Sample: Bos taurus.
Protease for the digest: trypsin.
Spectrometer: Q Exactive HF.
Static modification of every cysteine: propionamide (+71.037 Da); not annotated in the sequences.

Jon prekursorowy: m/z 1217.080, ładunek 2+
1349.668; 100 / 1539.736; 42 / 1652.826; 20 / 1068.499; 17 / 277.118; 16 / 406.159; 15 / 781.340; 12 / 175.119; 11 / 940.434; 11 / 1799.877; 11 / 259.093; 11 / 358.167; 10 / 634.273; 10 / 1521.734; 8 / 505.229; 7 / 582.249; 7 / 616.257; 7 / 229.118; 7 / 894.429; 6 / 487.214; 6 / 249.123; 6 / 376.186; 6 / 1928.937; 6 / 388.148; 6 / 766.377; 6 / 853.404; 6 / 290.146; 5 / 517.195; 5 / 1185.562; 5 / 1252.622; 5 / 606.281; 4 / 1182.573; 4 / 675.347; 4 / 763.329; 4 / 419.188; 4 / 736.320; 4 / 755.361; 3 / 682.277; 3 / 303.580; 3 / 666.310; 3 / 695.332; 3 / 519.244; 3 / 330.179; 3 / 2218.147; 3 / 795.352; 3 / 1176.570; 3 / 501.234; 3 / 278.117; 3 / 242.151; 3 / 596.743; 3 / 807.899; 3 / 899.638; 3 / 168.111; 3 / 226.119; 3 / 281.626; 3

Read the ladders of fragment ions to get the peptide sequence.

The precursor has m/z 1217.080 and charge 2+, which gives a neutral mass of 2432.145 Da.

y ladder as read from the C-terminus, with water plus a proton (19.018) as the base:
y1 175.119: +156.101 = R
y2 290.146: +115.027 = D
y3 419.188: +129.042 = E
y4 582.249: +163.061 = Y
y5 695.332: +113.083 = L/I
y6 766.377: +71.045 = A
y7 853.404: +87.027 = S
y8 940.434: +87.030 = S
y9 1068.499: +128.065 = Q
y11 1252.622: +184.123 = tentatively A + L/I, order unknown
y12 1349.668: +97.046 = P
y13 1539.736: +190.068 = W(+3.99)
y14 1652.826: +113.090 = L/I
y15 1799.877: +147.051 = F
y16 1928.937: +129.060 = E
MH+ exceeds the last y ion by 504.22, corresponding to residues not identified by this step

From the N-terminus, the b series, with one proton (1.007) as its origin:
b2 277.118: +276.111 = tentatively E + F, order unknown
b3 376.186: +99.068 = V
b4 505.229: +129.043 = E
b5 634.273: +129.044 = E
b6 781.340: +147.067 = F
b7 894.429: +113.089 = L/I

The steps fix [276.111 Da]VEEFLW[Trp->Kynurenin]P[184.123 Da]QSSALYEDR, where a mass stands for residues that they leave open. L stands for leucine or isoleucine, which have the same mass.

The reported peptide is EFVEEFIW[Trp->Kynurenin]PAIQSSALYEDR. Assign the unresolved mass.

Gap 276.111 -> EF (276.111)
Gap 184.123 -> AI (184.121)
Total: 2432.154 Da calculated, 2432.145 Da from the precursor.

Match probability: 90%
Peak annotations: y1 175.119; internal-VE 229.118; internal-IQ 242.151; a2 249.123; internal-EE 259.093; b2 277.118; y2 290.146; b3 376.186; internal-EEF-H2O 388.148; internal-EEF 406.159; y3 419.188; b4-H2O 487.214; b4 505.229; internal-EEFI 519.244; y4 582.249; b5-H2O 616.257; b5 634.273; y5 695.332; b6-H2O 763.329; y6 766.377; b6 781.340; y7 853.404; b7 894.429; y8 940.434; y9 1068.499; y11 1252.622; y12 1349.668; y13-H2O 1521.734; y13 1539.736; y14 1652.826; y15 1799.877; y16 1928.937